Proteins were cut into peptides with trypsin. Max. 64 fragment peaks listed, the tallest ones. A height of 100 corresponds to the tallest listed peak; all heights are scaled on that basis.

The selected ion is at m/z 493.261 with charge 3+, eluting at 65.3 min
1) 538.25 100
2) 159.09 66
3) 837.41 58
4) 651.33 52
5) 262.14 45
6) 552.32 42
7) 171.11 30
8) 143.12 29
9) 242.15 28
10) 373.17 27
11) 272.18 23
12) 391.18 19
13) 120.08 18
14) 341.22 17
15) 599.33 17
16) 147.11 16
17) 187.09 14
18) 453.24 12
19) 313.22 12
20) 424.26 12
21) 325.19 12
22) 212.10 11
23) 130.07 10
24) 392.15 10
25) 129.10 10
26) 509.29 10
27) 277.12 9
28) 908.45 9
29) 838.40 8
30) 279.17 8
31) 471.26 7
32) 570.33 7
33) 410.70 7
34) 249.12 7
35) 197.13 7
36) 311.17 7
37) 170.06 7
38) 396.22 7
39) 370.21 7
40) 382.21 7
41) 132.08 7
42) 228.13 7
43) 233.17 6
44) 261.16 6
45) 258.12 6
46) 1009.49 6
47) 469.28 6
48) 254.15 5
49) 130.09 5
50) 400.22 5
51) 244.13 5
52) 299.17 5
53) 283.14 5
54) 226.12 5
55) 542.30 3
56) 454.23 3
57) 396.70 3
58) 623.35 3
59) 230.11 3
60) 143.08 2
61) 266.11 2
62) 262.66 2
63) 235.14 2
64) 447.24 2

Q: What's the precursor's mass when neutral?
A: Computed: 1476.761 Da. Method: (m/z − 1.00728) × 3.

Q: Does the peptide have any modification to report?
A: No, there is none to report.

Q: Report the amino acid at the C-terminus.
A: It is lysine (K).

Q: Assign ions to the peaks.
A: 147.11 y1 +K, 262.14 y2 +D, 391.18 y3 +E, 538.25 y4 +F, 651.33 y5 +I, 837.41 y6 +W, 908.45 y7 +A, 1009.49 y8 +T, 171.11 b2 +VA, 242.15 b3 +A, 341.22 b4 +V, 469.28 b5 +Q, 570.33 b6 +T, 129.10 y1-H2O, 130.09 y1-NH3, 244.13 y2-H2O, 373.17 y3-H2O, 410.70 y6-NH3++, 552.32 b6-H2O, 623.35 b7-H2O, 143.12 a2, 313.22 a4, 143.08 AA internal, 212.10 QT-H2O internal, 228.13 VQ internal, 230.11 QT internal, 233.17 IF-CO internal, 249.12 FE-CO internal, 258.12 AW internal, 261.16 IF internal, 277.12 FE internal, 299.17 AVQ internal, 370.21 AAVQ internal, 392.15 FED internal, 400.22 AVQT internal, 447.24 WIF internal, 120.08 immonium F, 159.09 immonium W

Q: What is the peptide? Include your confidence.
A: VAAVQTAWIFEDK
Match probability: 0.99

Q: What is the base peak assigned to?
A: The m/z 538.25 peak is y4, meaning the last 4 residues (FEDK), charge 1+.